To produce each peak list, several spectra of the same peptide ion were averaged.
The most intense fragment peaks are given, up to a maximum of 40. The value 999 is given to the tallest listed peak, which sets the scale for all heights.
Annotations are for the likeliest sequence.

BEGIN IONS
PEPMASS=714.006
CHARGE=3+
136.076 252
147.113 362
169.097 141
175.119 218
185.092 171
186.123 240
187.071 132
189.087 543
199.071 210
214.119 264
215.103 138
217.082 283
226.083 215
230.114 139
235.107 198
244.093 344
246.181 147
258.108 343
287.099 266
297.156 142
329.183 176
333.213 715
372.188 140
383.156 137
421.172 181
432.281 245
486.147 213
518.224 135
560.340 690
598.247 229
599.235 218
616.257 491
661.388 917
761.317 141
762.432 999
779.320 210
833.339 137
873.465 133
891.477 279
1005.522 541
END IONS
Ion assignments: 147.113 (y1+ +K), 246.181 (y2+ +V), 333.213 (y3+ +S), 432.281 (y4+ +V), 560.340 (y6+ +GA), 661.388 (y7+ +T), 762.432 (y8+ +T), 891.477 (y9+ +E), 1005.522 (y10+ +N), 217.082 (b2+ +DT), 616.257 (b6+), 779.320 (b7+ +Y), 873.465 (y9-H2O+), 199.071 (b2-H2O+), 486.147 (b5-NH3+), 598.247 (b6-H2O+), 599.235 (b6-NH3+), 761.317 (b7-H2O+), 189.087 (a2+), 186.123 (internal VN-CO), 187.071 (internal AD), 214.119 (internal VN), 215.103 (internal DV), 226.083 (internal NE-H2O), 230.114 (internal TGA), 235.107 (internal YA), 244.093 (internal NE), 258.108 (internal AAD), 287.099 (internal N(deam)GN), 329.183 (internal TGAV), 421.172 (internal YAAD), 136.076 (imm(Y))
Possible peptides:
1. DTN(deam)GNLYAADVNETTGAVSVK (90%)
2. DTNGN(deam)LYAADVNETTGAVSVK (5%)
The fragments leave the site open.
Mods: deamidation on N3
Share of listed intensity explained: 90%
Backbone bonds with an ion: 12 of 20
Residues whose order the peaks leave open: D1-T2, N3-L6, A8-V11, G16-A17

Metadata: In terms of species, the sample is from Escherichia coli. Fragmentation type: HCD.